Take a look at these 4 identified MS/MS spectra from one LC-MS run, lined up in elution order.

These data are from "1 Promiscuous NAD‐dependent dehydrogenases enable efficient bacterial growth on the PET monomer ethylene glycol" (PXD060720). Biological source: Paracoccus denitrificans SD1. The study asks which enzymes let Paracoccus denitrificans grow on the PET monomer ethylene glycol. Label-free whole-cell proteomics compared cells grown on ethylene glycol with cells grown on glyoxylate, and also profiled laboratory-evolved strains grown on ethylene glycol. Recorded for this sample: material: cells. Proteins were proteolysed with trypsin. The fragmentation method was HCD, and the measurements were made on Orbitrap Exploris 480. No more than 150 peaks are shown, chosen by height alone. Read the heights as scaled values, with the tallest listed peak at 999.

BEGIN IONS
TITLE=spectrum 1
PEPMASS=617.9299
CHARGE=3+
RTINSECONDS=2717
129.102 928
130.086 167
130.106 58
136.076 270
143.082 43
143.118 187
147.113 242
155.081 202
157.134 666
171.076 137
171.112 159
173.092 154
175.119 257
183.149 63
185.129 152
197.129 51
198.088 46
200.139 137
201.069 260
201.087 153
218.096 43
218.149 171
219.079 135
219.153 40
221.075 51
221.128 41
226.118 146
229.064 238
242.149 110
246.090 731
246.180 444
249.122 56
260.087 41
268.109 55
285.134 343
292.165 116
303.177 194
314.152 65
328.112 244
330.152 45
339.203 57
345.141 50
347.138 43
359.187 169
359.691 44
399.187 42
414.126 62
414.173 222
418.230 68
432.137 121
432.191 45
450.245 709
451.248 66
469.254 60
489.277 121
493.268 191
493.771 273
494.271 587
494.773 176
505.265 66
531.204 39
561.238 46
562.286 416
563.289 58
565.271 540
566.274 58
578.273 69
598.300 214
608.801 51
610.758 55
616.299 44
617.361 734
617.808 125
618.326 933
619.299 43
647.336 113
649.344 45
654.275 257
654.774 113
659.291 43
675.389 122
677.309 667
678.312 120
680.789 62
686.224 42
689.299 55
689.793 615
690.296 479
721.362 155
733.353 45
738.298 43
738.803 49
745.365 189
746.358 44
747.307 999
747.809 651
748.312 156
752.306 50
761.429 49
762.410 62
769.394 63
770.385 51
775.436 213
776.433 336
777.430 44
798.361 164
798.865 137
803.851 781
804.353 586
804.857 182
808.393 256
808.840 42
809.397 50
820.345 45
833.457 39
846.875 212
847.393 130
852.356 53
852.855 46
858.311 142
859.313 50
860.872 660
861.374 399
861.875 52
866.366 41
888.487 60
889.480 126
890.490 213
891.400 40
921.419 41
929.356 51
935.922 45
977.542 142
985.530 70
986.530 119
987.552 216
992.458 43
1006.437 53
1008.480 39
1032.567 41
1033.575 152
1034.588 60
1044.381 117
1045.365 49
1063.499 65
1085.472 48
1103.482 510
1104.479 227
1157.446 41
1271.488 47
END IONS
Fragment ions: 175.12 is y1+, 303.18 is y3+, 450.25 is y4+, 565.27 is y5+, 721.36 is y7+, 808.39 is y8+, 610.76 is y12++, 654.28 is y13++, 689.79 is y14++, 747.31 is y15++, 803.85 is y16++, 860.87 is y17++, 246.09 is b2+, 1044.38 is b10+, 680.79 is y14-H2O++, 738.30 is y15-H2O++, 852.36 is y17-NH3++, 229.06 is b2-NH3+, 218.10 is a2+, 451.25 is y4+ isotope, 566.27 is y5+ isotope, 654.77 is y13++ isotope, 690.30 is y14++ isotope, 738.80 is y15-H2O++ isotope, 747.81 is y15++ isotope, 748.31 is y15++ 2nd isotope, 804.35 is y16++ isotope, 804.86 is y16++ 2nd isotope, 809.40 is y8+ isotope, 852.86 is y17-NH3++ isotope, 861.37 is y17++ isotope, 861.88 is y17++ 2nd isotope
Leading candidate: MNIDASSSTDSGVDFGAR with a sodium ion in place of a proton (+21.982 Da); the site is not settled, 90%
From protein: Outer membrane porin (Pden_2763, A1B5Q3) | Position in protein: 98-115 | Taxon: Paracoccus denitrificans

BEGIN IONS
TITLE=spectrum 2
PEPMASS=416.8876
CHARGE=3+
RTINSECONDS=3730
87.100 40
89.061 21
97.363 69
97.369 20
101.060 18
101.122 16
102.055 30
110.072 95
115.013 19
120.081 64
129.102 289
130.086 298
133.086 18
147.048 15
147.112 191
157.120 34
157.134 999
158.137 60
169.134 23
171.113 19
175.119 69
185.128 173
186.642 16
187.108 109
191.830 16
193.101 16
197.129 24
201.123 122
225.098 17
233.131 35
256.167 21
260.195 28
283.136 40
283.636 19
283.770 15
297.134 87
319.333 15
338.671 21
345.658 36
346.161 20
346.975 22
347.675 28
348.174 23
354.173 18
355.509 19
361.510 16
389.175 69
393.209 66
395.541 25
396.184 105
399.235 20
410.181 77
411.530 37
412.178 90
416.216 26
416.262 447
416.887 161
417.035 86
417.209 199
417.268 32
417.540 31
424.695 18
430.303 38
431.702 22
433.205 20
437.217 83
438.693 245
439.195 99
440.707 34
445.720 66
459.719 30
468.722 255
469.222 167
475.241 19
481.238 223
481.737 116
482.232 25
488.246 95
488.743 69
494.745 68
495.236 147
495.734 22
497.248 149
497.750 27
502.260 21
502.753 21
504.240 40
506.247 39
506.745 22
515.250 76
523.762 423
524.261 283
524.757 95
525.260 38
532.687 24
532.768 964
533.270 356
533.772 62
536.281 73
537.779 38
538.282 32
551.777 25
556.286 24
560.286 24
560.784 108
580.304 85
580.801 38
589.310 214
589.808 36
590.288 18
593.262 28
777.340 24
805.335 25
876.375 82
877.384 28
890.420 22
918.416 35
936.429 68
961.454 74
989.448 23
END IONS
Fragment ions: 147.11 is y1+, 260.20 is y2+, 430.30 is y4+, 440.71 is y8++, 497.25 is y9++, 532.77 is y10++, 589.31 is y11++, 393.21 is y11+++, 185.13 is b2+, 256.17 is b3+, 593.26 is b6+, 876.38 is b9+, 129.10 is y1-H2O+, 130.09 is y1-NH3+, 431.70 is y8-H2O++, 488.25 is y9-H2O++, 523.76 is y10-H2O++, 580.30 is y11-H2O++, 157.13 is a2+, 416.89 is precursor+++, 171.11 is internal LG, 102.06 is imm. E, 158.14 is a2+ isotope, 488.74 is y9-H2O++ isotope, 497.75 is y9++ isotope, 524.26 is y10-H2O++ isotope, 533.27 is y10++ isotope, 533.77 is y10++ 2nd isotope, 580.80 is y11-H2O++ isotope, 589.81 is y11++ isotope, 877.38 is b9+ isotope
Leading candidate: AIALGEPEGLIK plus a calcium ion in place of two protons (+37.947 Da), site not determined, 90%
From protein: Dihydrolipoyl dehydrogenase (Pden_0611, A1AZM9) | Position in protein: 384-395 | Taxon: Paracoccus denitrificans

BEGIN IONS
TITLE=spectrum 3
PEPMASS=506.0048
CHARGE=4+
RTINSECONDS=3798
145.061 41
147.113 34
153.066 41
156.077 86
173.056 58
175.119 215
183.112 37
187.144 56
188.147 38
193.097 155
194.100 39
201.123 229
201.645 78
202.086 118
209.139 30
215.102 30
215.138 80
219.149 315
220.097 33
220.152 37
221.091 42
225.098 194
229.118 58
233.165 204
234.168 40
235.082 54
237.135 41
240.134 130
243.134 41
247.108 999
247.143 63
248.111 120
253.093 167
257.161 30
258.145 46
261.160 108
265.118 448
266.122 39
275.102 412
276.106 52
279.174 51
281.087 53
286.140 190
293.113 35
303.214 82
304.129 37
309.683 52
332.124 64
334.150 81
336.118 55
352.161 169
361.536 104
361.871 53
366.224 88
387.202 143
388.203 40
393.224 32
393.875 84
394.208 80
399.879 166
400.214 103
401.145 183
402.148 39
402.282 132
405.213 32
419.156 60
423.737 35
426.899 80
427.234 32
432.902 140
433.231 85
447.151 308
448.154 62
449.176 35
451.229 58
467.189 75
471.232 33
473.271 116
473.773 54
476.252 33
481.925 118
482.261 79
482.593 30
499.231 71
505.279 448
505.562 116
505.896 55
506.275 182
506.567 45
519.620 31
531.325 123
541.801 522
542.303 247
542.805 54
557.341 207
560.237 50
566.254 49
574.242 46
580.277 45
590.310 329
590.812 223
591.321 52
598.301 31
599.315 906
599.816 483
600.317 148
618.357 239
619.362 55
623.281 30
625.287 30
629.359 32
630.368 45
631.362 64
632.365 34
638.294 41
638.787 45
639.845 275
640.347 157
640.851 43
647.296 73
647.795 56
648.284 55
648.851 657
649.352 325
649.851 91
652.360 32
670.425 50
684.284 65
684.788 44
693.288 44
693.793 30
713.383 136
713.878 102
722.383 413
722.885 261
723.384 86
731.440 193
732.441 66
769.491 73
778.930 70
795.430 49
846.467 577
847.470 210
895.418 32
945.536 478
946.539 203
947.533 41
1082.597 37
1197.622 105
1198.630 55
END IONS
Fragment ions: 175.12 is y1+, 303.21 is y2+, 402.28 is y3+, 201.65 is y3++, 531.33 is y4+, 618.36 is y5+, 309.68 is y5++, 731.44 is y6+, 366.22 is y6++, 846.47 is y7+, 423.74 is y7++, 945.54 is y8+, 473.27 is y8++, 1082.60 is y9+, 541.80 is y9++, 361.54 is y9+++, 1197.62 is y10+, 599.32 is y10++, 399.88 is y10+++, 648.85 is y11++, 432.90 is y11+++, 722.38 is y12++, 481.93 is y12+++, 778.93 is y13++, 519.62 is y13+++, 293.11 is b2+, 257.16 is y4-H2O++, 590.31 is y10-H2O++, 639.85 is y11-H2O++, 713.38 is y12-H2O++, 275.10 is b2-H2O+, 332.12 is b3-H2O+, 447.15 is b4-H2O+, 560.24 is b5-H2O+, 265.12 is a2+, 145.06 is internal GD-CO, 173.06 is internal GD, 183.11 is internal LS-H2O, 193.10 is internal YG-CO, 201.12 is internal LS, 209.14 is internal HV-CO, 215.10 is internal VN(+0.98), 219.15 is internal FV-CO, 221.09 is internal YG, 225.10 is internal N(+0.98)H-CO, 229.12 is internal DL, 233.17 is internal LF-CO, 237.14 is internal HV, 247.14 is internal FV, 253.09 is internal N(+0.98)H, 261.16 is internal LF, 286.14 is internal GDL, 336.12 is internal YGD, 352.16 is internal VN(+0.98)H, 451.23 is internal VN(+0.98)HV, 467.19 is internal N(+0.98)HVD, 499.23 is internal FVN(+0.98)H, 194.10 is internal YG-CO isotope, 220.15 is internal FV-CO isotope, 234.17 is internal LF-CO isotope, 266.12 is a2+ isotope, 276.11 is b2-H2O+ isotope, 361.87 is y9+++ isotope, 400.21 is y10+++ isotope, 448.15 is b4-H2O+ isotope, 473.77 is y8++ isotope, 482.26 is y12+++ isotope, 482.59 is y12+++ 2nd isotope, 542.30 is y9++ isotope, 542.81 is y9++ 2nd isotope, 590.81 is y10-H2O++ isotope, 599.82 is y10++ isotope, 600.32 is y10++ 2nd isotope, 619.36 is y5+ isotope, 640.35 is y11-H2O++ isotope, 640.85 is y11-H2O++ 2nd isotope, 649.35 is y11++ isotope, 649.85 is y11++ 2nd isotope, 713.88 is y12-H2O++ isotope, 722.89 is y12++ isotope, 723.38 is y12++ 2nd isotope, 732.44 is y6+ isotope, 847.47 is y7+ isotope, 946.54 is y8+ isotope, 1198.63 is y10+ isotope
Leading candidate: EYGDLFVN(+0.98)HVDLSEVKR, 99%
From protein: ATP synthase gamma chain (atpG, A1B8N9) | Position in protein: 132-148 | Taxon: Paracoccus denitrificans

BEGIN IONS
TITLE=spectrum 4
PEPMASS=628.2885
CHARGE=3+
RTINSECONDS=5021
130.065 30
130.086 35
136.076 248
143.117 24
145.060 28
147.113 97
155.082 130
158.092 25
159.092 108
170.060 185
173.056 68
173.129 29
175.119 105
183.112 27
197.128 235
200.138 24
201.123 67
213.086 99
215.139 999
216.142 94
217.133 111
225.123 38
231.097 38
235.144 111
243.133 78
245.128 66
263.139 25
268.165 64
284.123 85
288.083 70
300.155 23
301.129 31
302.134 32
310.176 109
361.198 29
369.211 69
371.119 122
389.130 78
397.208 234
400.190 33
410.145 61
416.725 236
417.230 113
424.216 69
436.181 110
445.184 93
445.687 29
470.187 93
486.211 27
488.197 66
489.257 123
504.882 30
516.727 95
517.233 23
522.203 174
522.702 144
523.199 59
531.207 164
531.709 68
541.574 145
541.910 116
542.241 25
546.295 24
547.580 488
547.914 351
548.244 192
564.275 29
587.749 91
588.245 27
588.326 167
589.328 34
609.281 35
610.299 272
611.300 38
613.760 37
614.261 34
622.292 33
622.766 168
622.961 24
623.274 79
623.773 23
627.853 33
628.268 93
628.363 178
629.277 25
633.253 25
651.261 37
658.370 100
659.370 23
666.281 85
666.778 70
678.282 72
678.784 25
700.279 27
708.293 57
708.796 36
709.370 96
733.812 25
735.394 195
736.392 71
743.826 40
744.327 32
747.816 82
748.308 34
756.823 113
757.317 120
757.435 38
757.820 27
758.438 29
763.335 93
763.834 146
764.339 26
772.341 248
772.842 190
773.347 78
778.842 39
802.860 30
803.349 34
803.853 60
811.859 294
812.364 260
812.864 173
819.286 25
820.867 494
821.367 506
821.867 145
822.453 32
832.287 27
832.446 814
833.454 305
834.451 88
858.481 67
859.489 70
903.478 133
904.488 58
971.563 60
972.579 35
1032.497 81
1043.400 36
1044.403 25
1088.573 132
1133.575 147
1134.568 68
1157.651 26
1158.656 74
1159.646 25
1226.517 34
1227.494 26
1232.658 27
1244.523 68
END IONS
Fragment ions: 147.11 is y1+, 310.18 is y2+, 424.22 is y3+, 610.30 is y4+, 709.37 is y5+, 822.45 is y6+, 1244.52 is y10+, 622.77 is y10++, 743.83 is y12++, 772.34 is y13++, 820.87 is y14++, 547.58 is y14+++, 243.13 is b2+, 397.21 is b4+, 130.09 is y1-NH3+, 1226.52 is y10-H2O+, 1227.49 is y10-NH3+, 613.76 is y10-H2O++, 678.28 is y11-H2O++, 763.34 is y13-H2O++, 763.83 is y13-NH3++, 811.86 is y14-H2O++, 225.12 is b2-H2O+, 1043.40 is b10-H2O+, 215.14 is a2+, 369.21 is a4+, 268.17 is internal LPG, 300.16 is internal GLE, 136.08 is imm. Y, 159.09 is imm. W, 216.14 is a2+ isotope, 547.91 is y14+++ isotope, 548.24 is y14+++ 2nd isotope, 611.30 is y4+ isotope, 614.26 is y10-H2O++ isotope, 623.27 is y10++ isotope, 623.77 is y10++ 2nd isotope, 678.78 is y11-H2O++ isotope, 744.33 is y12++ isotope, 764.34 is y13-NH3++ isotope, 772.84 is y13++ isotope, 773.35 is y13++ 2nd isotope, 812.36 is y14-H2O++ isotope, 812.86 is y14-H2O++ 2nd isotope, 821.37 is y14++ isotope, 821.87 is y14++ 2nd isotope, 1044.40 is b10-H2O+ isotope
Leading candidate: ELPGLEPDGDLVWNYK, carrying a calcium ion in place of two protons (+37.947 Da) at an undetermined site, 90%
From protein: Dihydrolipoyl dehydrogenase (Pden_0611, A1AZM9) | Position in protein: 148-163 | Taxon: Paracoccus denitrificans